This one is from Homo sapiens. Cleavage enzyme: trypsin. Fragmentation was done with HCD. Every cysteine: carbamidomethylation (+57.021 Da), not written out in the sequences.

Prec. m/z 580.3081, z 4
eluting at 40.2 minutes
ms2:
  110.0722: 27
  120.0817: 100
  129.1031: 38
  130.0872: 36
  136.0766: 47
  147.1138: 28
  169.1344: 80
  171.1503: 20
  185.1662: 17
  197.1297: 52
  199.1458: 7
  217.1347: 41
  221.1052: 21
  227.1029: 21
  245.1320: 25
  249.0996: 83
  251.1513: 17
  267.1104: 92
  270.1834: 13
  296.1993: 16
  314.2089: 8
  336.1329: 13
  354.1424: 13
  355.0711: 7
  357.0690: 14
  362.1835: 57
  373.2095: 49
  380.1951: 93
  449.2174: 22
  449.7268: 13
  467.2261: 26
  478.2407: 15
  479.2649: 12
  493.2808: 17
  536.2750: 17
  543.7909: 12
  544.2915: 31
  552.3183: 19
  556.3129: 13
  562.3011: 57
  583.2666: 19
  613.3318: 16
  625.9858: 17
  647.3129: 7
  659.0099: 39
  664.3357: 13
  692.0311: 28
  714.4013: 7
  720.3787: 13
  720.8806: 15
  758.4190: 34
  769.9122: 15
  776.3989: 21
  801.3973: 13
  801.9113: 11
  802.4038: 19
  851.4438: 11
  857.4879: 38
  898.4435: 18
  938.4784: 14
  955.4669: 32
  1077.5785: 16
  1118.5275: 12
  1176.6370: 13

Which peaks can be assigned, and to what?
y1 +K at 147.1138, y3 +PE at 373.2095, y4 +Y at 536.2750, y5 +Q at 664.3357, y6 +H at 801.3973, y7 +P at 898.4435, y7++ at 449.7268, y8 +G at 955.4669, y8++ at 478.2407, y9 +Y at 1118.5275, y16++ at 938.4784, y16+++ at 625.9858, y17+++ +V at 659.0099, y18+++ +V at 692.0311, b2 +FP at 245.1320, y1-H2O at 129.1031, y1-NH3 at 130.0872, y5-NH3 at 647.3129, a2 at 217.1347, internal-PVV at 296.1993, internal-VIT at 314.2089, immonium H at 110.0722, immonium F at 120.0817, immonium Y at 136.0766

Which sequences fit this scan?
#1 FPVVITRSSNVYGPHQYPEK (very strong)

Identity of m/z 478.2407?
That's y8++ at m/z 478.2407, in other words the last 8 residues (GPHQYPEK), charge 2+.

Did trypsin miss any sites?
Number missed: 1, directly after R7.

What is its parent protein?
dTDP-D-glucose 4,6-dehydratase (TGDS, O95455), residues 186 to 205.